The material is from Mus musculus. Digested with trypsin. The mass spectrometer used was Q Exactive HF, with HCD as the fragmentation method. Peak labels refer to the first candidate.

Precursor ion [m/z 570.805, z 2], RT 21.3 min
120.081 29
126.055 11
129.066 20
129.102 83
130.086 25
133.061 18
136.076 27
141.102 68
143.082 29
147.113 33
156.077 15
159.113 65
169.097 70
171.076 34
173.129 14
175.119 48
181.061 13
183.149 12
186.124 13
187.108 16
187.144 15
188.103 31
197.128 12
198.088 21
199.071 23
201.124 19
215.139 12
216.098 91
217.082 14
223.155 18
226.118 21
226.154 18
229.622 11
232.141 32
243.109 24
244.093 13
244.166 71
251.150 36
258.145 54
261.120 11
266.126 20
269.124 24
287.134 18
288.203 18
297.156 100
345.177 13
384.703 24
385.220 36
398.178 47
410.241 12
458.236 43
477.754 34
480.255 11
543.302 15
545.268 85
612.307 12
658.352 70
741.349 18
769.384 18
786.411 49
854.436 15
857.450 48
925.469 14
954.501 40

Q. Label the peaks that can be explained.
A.
175.119	y1 +R
232.141	y2 +G
458.236	y4 +PE
545.268	y5 +S
658.352	y6 +I
786.411	y7 +Q
857.450	y8 +A
954.501	y9 +P
477.754	y9++
187.108	b2 +SV
769.384	y7-NH3
384.703	y7-H2O++
169.097	b2-H2O
159.113	a2
297.156	internal-PAQ
410.241	internal-PAQI

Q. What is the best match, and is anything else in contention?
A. SVPAQISPEGR - very strong, 99%

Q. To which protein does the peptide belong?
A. Talin-1 (Tln1, P26039), residues 1583 to 1593.

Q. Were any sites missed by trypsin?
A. None were missed.

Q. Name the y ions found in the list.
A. y1, y2, y4, y5, y6, y7, y8 and y9.